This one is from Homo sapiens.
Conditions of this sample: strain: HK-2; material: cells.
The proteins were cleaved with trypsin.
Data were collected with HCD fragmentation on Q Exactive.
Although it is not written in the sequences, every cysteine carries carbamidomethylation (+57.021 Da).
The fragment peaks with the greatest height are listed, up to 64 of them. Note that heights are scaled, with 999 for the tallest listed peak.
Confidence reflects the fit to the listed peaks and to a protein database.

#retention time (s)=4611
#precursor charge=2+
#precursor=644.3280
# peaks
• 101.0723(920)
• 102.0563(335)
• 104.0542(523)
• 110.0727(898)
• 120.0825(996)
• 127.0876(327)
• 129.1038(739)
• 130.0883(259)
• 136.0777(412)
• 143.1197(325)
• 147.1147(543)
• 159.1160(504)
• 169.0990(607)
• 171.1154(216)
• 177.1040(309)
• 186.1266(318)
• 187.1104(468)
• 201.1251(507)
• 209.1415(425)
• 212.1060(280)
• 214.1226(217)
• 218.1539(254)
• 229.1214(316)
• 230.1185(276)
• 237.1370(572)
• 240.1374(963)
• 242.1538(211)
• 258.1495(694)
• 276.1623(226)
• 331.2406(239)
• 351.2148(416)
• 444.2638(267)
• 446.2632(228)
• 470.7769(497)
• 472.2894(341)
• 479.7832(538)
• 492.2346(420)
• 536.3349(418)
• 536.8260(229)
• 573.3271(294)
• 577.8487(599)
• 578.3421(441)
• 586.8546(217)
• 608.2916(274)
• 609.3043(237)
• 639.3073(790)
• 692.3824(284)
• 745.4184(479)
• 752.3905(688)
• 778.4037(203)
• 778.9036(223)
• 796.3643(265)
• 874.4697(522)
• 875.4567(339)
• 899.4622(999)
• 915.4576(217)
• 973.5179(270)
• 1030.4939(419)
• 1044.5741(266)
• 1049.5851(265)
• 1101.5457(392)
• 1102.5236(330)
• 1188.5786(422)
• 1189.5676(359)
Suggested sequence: VSAMFIFSEEK - firm
Elemental formula: C59H90N12O18S
Monoisotopic mass: 1286.6217 Da
Bonds covered: 9 of 10
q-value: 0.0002
Protein match: Nucleolar transcription factor 1 (UBTF, P17480)
Organism: Homo sapiens
Observed mass: 1286.641 Da
Termini: one end was not made by the enzyme
Order taken from the database: S8-E9
Peaks accounted for:
| m/z | ion |
|---|---|
| 102.0563 | immonium E |
| 104.0542 | immonium M |
| 120.0825 | immonium F |
| 129.1038 | y1-H2O |
| 130.0883 | y1-NH3 |
| 147.1147 | y1 |
| 159.1160 | a2 |
| 169.0990 | b2-H2O |
| 187.1104 | b2 |
| 240.1374 | b3-H2O |
| 258.1495 | b3 |
| 276.1623 | y2 |
| 492.2346 | y4 |
| 639.3073 | y5 |
| 752.3905 | y6 |
| 778.4037 | b7-H2O |
| 899.4622 | y7 |
| 1030.4939 | y8 |
| 1101.5457 | y9 |
| 1188.5786 | y10 |